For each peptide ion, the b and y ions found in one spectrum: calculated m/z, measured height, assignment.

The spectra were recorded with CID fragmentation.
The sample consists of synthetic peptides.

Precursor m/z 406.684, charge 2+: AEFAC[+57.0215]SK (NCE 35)
picco 147.113: 1 <y1>
picco 201.087: 36 <b2>
picco 233.110: 1 <y4++>
picco 234.145: 1 <y2>
picco 306.644: 5 <y5++>
picco 348.155: 6 <b3>
picco 371.165: 4 <y6++>
picco 394.175: 5 <y3>
picco 419.193: 2 <b4>
picco 465.213: 14 <y4>
picco 579.223: 1 <b5>
picco 612.281: 100 <y5>
picco 666.255: 81 <b6>
picco 741.324: 1 <y6>

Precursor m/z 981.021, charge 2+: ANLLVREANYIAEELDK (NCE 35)
picco 299.171: 2 <b3>
picco 375.224: 13 <y3>
picco 412.255: 3 <b4>
picco 434.256: 1 <b8++>
picco 491.277: 1 <b9++>
picco 504.266: 23 <y4>
picco 511.324: 3 <b5>
picco 547.772: 1 <y9++>
picco 572.809: 10 <b10++>
picco 583.290: 1 <y10++>
picco 629.351: 6 <b11++>
picco 633.309: 18 <y5>
picco 647.812: 1 <y11++>
picco 664.870: 3 <b12++>
picco 667.425: 10 <b6>
picco 704.346: 48 <y6>
picco 725.862: 1 <y12++>
picco 729.391: 7 <b13++>
picco 775.396: 5 <y13++>
picco 793.912: 3 <b14++>
picco 796.468: 14 <b7>
picco 817.430: 23 <y7>
picco 831.938: 4 <y14++>
picco 850.454: 4 <b15++>
picco 867.505: 24 <b8>
picco 888.481: 11 <y15++>
picco 907.968: 7 <b16++>
picco 945.502: 2 <y16++>
picco 981.548: 1 <b9>
picco 1094.536: 12 <y9>
picco 1144.611: 53 <b10>
picco 1165.573: 11 <y10>
picco 1257.695: 100 <b11>
picco 1294.616: 10 <y11>
picco 1328.732: 48 <b12>
picco 1450.717: 4 <y12>
picco 1457.775: 49 <b13>
picco 1549.786: 4 <y13>
picco 1586.817: 37 <b14>
picco 1662.870: 1 <y14>
picco 1699.901: 24 <b15>
picco 1775.954: 1 <y15>
picco 1814.928: 30 <b16>

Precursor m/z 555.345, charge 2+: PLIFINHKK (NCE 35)
picco 211.144: 55 <b2>
picco 275.208: 7 <y2>
picco 320.200: 1 <y5++>
picco 324.228: 25 <b3>
picco 393.735: 3 <y6++>
picco 412.267: 7 <y3>
picco 418.245: 1 <b7++>
picco 450.277: 46 <y7++>
picco 471.297: 17 <b4>
picco 482.292: 31 <b8++>
picco 506.819: 28 <y8++>
picco 526.310: 35 <y4>
picco 584.381: 7 <b5>
picco 639.394: 31 <y5>
picco 698.424: 4 <b6>
picco 786.462: 100 <y6>
picco 835.482: 15 <b7>
picco 899.546: 87 <y7>
picco 963.577: 29 <b8>
picco 1012.630: 8 <y8>

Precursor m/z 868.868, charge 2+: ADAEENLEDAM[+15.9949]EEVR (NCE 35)
picco 258.108: 1 <b3>
picco 274.187: 7 <y2>
picco 387.151: 5 <b4>
picco 403.230: 9 <y3>
picco 497.711: 1 <y8++>
picco 516.194: 6 <b5>
picco 532.273: 21 <y4>
picco 554.253: 1 <y9++>
picco 611.274: 1 <y10++>
picco 630.237: 8 <b6>
picco 675.796: 1 <y11++>
picco 679.308: 29 <y5>
picco 740.317: 5 <y12++>
picco 743.321: 29 <b7>
picco 750.345: 33 <y6>
picco 775.836: 12 <y13++>
picco 833.349: 1 <y14++>
picco 865.372: 1 <y7>
picco 872.363: 1 <b8>
picco 987.390: 11 <b9>
picco 994.415: 100 <y8>
picco 1058.427: 10 <b10>
picco 1107.499: 29 <y9>
picco 1205.463: 10 <b11>
picco 1221.542: 33 <y10>
picco 1334.505: 7 <b12>
picco 1350.584: 15 <y11>
picco 1463.548: 6 <b13>
picco 1479.627: 1 <y12>
picco 1550.664: 1 <y13>
picco 1562.616: 11 <b14>

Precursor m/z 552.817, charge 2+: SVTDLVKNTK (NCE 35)
picco 187.108: 8 <b2>
picco 248.160: 3 <y2>
picco 288.155: 3 <b3>
picco 295.187: 1 <y5++>
picco 351.729: 6 <y6++>
picco 362.203: 13 <y3>
picco 372.219: 1 <b7++>
picco 403.182: 7 <b4>
picco 409.243: 5 <y7++>
picco 429.240: 2 <b8++>
picco 459.766: 100 <y8++>
picco 490.298: 20 <y4>
picco 509.301: 4 <y9++>
picco 516.266: 7 <b5>
picco 589.367: 24 <y5>
picco 615.335: 5 <b6>
picco 702.451: 19 <y6>
picco 743.430: 1 <b7>
picco 817.478: 15 <y7>
picco 857.473: 3 <b8>
picco 918.525: 39 <y8>
picco 958.520: 4 <b9>
picco 1017.594: 1 <y9>

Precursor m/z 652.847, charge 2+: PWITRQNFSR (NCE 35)
picco 262.151: 10 <y2>
picco 284.139: 100 <b2>
picco 326.164: 1 <y5++>
picco 327.690: 2 <b5++>
picco 391.719: 3 <b6++>
picco 397.223: 20 <b3>
picco 404.215: 3 <y6++>
picco 409.219: 16 <y3>
picco 448.741: 6 <b7++>
picco 454.738: 10 <y7++>
picco 498.271: 7 <b4>
picco 511.281: 12 <y8++>
picco 522.275: 4 <b8++>
picco 523.262: 17 <y4>
picco 565.791: 7 <b9++>
picco 604.320: 19 <y9++>
picco 654.372: 1 <b5>
picco 782.431: 10 <b6>
picco 807.422: 2 <y6>
picco 896.474: 18 <b7>
picco 908.470: 6 <y7>
picco 1021.554: 5 <y8>
picco 1043.542: 23 <b8>
picco 1130.574: 47 <b9>
picco 1207.633: 1 <y9>

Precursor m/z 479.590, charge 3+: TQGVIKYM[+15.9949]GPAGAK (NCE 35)
picco 138.089: 1 <y3++>
picco 147.113: 1 <y1>
picco 218.150: 1 <y2>
picco 222.134: 1 <y5++>
picco 230.114: 16 <b2>
picco 275.171: 1 <y3>
picco 287.135: 3 <b3>
picco 314.195: 1 <b6++>
picco 324.163: 1 <y7++>
picco 346.208: 1 <y4>
picco 386.203: 3 <b4>
picco 395.727: 1 <b7++>
picco 405.694: 1 <y8++>
picco 443.261: 1 <y5>
picco 469.244: 4 <b8++>
picco 469.742: 4 <y9++>
picco 497.755: 1 <b9++>
picco 499.287: 1 <b5>
picco 500.283: 1 <y6>
picco 526.284: 11 <y10++>
picco 546.281: 1 <b10++>
picco 575.818: 5 <y11++>
picco 581.800: 1 <b11++>
picco 604.329: 100 <y12++>
picco 610.311: 1 <b12++>
picco 627.382: 1 <b6>
picco 645.829: 1 <b13++>
picco 647.318: 1 <y7>
picco 668.358: 2 <y13++>
picco 790.446: 1 <b7>
picco 810.381: 1 <y8>
picco 937.481: 1 <b8>
picco 938.476: 1 <y9>
picco 1162.593: 1 <b11>

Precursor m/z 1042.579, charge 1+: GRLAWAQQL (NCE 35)
picco 327.214: 17 <b3>
picco 398.251: 19 <b4>
picco 459.256: 16 <y4>
picco 584.330: 18 <b5>
picco 645.336: 45 <y5>
picco 655.367: 74 <b6>
picco 716.373: 6 <y6>
picco 783.426: 88 <b7>
picco 829.457: 2 <y7>
picco 911.485: 100 <b8>

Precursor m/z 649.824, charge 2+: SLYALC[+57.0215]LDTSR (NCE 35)
picco 201.123: 5 <b2>
picco 262.151: 8 <y2>
picco 363.199: 17 <y3>
picco 364.187: 23 <b3>
picco 376.174: 2 <y6++>
picco 432.716: 8 <y7++>
picco 435.224: 18 <b4>
picco 468.234: 3 <y8++>
picco 478.226: 44 <y4>
picco 548.308: 35 <b5>
picco 549.766: 99 <y9++>
picco 591.310: 42 <y5>
picco 606.308: 17 <y10++>
picco 708.339: 21 <b6>
picco 751.340: 100 <y6>
picco 821.423: 23 <b7>
picco 864.424: 51 <y7>
picco 935.461: 43 <y8>
picco 936.450: 29 <b8>
picco 1037.497: 12 <b9>
picco 1098.525: 26 <y9>
picco 1124.529: 6 <b10>

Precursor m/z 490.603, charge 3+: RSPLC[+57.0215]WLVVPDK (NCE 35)
picco 147.113: 1 <y1>
picco 171.100: 1 <b3++>
picco 180.100: 1 <y3++>
picco 227.642: 2 <b4++>
picco 244.140: 2 <b2>
picco 262.140: 11 <y2>
picco 279.168: 3 <y5++>
picco 307.658: 10 <b5++>
picco 335.710: 10 <y6++>
picco 341.193: 1 <b3>
picco 359.193: 18 <y3>
picco 400.697: 21 <b6++>
picco 428.750: 10 <y7++>
picco 454.277: 9 <b4>
picco 457.239: 100 <b7++>
picco 458.261: 43 <y4>
picco 506.773: 47 <b8++>
picco 508.765: 3 <y8++>
picco 556.308: 25 <b9++>
picco 557.329: 79 <y5>
picco 565.307: 1 <y9++>
picco 604.834: 2 <b10++>
picco 614.308: 13 <b5>
picco 657.350: 1 <y11++>
picco 662.348: 1 <b11++>
picco 670.413: 19 <y6>
picco 800.387: 14 <b6>
picco 856.493: 10 <y7>
picco 913.471: 4 <b7>
picco 1012.540: 1 <b8>
picco 1016.523: 1 <y8>
picco 1111.608: 1 <b9>
picco 1226.660: 1 <y10>

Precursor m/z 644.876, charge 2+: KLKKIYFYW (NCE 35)
picco 205.097: 9 <y1>
picco 242.186: 6 <b2>
picco 306.234: 1 <b5++>
picco 368.160: 34 <y2>
picco 370.281: 11 <b3>
picco 387.765: 2 <b6++>
picco 460.239: 2 <y6++>
picco 461.300: 4 <b7++>
picco 498.376: 8 <b4>
picco 515.229: 6 <y3>
picco 524.287: 5 <y7++>
picco 542.831: 100 <b8++>
picco 580.829: 10 <y8++>
picco 611.460: 21 <b5>
picco 678.292: 6 <y4>
picco 774.524: 27 <b6>
picco 791.376: 3 <y5>
picco 919.471: 15 <y6>
picco 921.592: 44 <b7>
picco 1047.566: 22 <y7>
picco 1084.655: 30 <b8>
picco 1160.650: 19 <y8>

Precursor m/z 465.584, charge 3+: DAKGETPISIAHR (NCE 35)
picco 156.593: 1 <y2++>
picco 158.087: 1 <b3++>
picco 175.119: 6 <y1>
picco 186.598: 1 <b4++>
picco 187.071: 3 <b2>
picco 192.111: 2 <y3++>
picco 248.653: 7 <y4++>
picco 251.119: 1 <b5++>
picco 292.169: 22 <y5++>
picco 301.643: 1 <b6++>
picco 312.178: 15 <y2>
picco 315.166: 2 <b3>
picco 350.169: 20 <b7++>
picco 372.188: 2 <b4>
picco 383.215: 54 <y3>
picco 397.238: 15 <y7++>
picco 406.711: 5 <b8++>
picco 447.761: 13 <y8++>
picco 450.227: 12 <b9++>
picco 496.299: 26 <y4>
picco 501.230: 4 <b5>
picco 506.769: 1 <b10++>
picco 512.283: 1 <y9++>
picco 540.793: 19 <y10++>
picco 542.288: 3 <b11++>
picco 583.331: 100 <y5>
picco 602.278: 36 <b6>
picco 604.841: 6 <y11++>
picco 610.817: 3 <b12++>
picco 640.359: 1 <y12++>
picco 696.415: 7 <y6>
picco 699.331: 4 <b7>
picco 793.468: 2 <y7>
picco 812.415: 10 <b8>
picco 894.516: 1 <y8>
picco 899.447: 6 <b9>
picco 1012.531: 1 <b10>
picco 1083.568: 1 <b11>